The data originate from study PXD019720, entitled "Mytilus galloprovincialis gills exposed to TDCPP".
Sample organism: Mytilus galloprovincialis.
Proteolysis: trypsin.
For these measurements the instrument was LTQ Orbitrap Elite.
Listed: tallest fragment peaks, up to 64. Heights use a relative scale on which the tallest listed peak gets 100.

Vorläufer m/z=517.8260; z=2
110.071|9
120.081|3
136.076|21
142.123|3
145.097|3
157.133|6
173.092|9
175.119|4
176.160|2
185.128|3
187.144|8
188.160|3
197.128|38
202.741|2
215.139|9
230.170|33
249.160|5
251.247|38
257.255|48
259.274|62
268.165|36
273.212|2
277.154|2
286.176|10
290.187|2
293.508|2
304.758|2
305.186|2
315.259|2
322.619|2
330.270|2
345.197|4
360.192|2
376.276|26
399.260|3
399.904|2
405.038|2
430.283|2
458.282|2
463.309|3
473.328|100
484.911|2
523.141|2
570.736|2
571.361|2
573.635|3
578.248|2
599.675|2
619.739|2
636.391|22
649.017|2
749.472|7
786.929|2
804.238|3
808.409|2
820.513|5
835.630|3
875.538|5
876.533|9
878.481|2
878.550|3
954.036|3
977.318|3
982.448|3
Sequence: LTALYPK(+229.16), probability 0.98
Modifications: a TMT 6/10/11-plex tag on K7
Formula: C47[13C]4H84N9[15N]O12
Calculated mass: 1033.6375 Da
Matched intensity: 57%
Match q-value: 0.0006
Organism: Mytilus galloprovincialis
Precursor neutral mass: 1033.637 Da
Stretches of unproven order: L1-T2
Annotation: 136.076 is imm Y, 145.097 is internal TA-CO, 157.133 is internal AL-CO, 173.092 is internal TA, 185.128 is internal AL, 187.144 is a2, 197.128 is b2-H2O, 215.139 is b2, 230.170 is tag ion, 249.160 is internal LY-CO, 268.165 is b3-H2O, 277.154 is internal LY, 286.176 is b3, 376.276 is y1, 399.260 is b4, 473.328 is y2, 636.391 is y3, 749.472 is y4, 820.513 is y5